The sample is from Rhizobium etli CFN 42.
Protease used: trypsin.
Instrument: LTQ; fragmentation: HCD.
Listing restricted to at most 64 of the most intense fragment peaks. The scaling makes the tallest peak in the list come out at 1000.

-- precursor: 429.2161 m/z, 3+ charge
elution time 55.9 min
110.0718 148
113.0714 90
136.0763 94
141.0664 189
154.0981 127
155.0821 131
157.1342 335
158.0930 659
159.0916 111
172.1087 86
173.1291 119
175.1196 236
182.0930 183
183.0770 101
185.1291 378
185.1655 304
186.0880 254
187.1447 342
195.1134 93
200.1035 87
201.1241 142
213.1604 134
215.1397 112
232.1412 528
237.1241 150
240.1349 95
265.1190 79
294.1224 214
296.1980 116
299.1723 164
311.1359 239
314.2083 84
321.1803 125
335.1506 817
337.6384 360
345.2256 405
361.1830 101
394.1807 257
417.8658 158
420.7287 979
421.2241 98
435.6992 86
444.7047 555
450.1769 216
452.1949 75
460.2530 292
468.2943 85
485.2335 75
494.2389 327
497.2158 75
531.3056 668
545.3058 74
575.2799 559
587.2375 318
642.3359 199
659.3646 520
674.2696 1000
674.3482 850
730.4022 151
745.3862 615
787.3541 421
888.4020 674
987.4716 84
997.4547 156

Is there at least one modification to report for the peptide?
Yes, the peptide carries carbamidomethylation on C10.

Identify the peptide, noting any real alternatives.
#1 NALVTLSHDC[Carbamidomethyl]R (99%)

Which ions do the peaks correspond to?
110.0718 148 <Imm-H>
113.0714 90 <?>
136.0763 94 <?>
141.0664 189 <?>
154.0981 127 <?>
155.0821 131 <?>
157.1342 335 <?>
158.0930 659 <a_2>
159.0916 111 <?>
172.1087 86 <?>
173.1291 119 <?>
175.1196 236 <y_1>
182.0930 183 <?>
183.0770 101 <?>
185.1291 378 <?>
185.1655 304 <?>
186.0880 254 <b_2>
187.1447 342 <?>
195.1134 93 <?>
200.1035 87 <?>
201.1241 142 <?>
213.1604 134 <?>
215.1397 112 <?>
232.1412 528 <?>
237.1241 150 <?>
240.1349 95 <?>
265.1190 79 <?>
294.1224 214 <y_4++>
296.1980 116 <int LVT-H2O>
299.1723 164 <b_3>
311.1359 239 <?>
314.2083 84 <int LVT>
321.1803 125 <?>
335.1506 817 <y_2>
337.6384 360 <y_5++>
345.2256 405 <?>
361.1830 101 <?>
394.1807 257 <y_6++>
417.8658 158 <?>
420.7287 979 <?>
421.2241 98 <?>
435.6992 86 <y_7-H2O++>
444.7047 555 <y_7++>
450.1769 216 <y_3>
452.1949 75 <?>
460.2530 292 <?>
468.2943 85 <?>
485.2335 75 <y_8-H2O++>
494.2389 327 <y_8++>
497.2158 75 <?>
531.3056 668 <?>
545.3058 74 <?>
575.2799 559 <?>
587.2375 318 <y_4>
642.3359 199 <?>
659.3646 520 <?>
674.2696 1000 <y_5>
674.3482 850 <?>
730.4022 151 <?>
745.3862 615 <?>
787.3541 421 <y_6>
888.4020 674 <y_7>
987.4716 84 <y_8>
997.4547 156 <?>
Probably co-isolated: QAQWLGR/2 at m/z 429.73, with 200.1035 = b_2; 232.1412 = y_2; 345.2256 = y_3; 531.3056 = y_4; 659.3646 = y_5; 730.4022 = y_6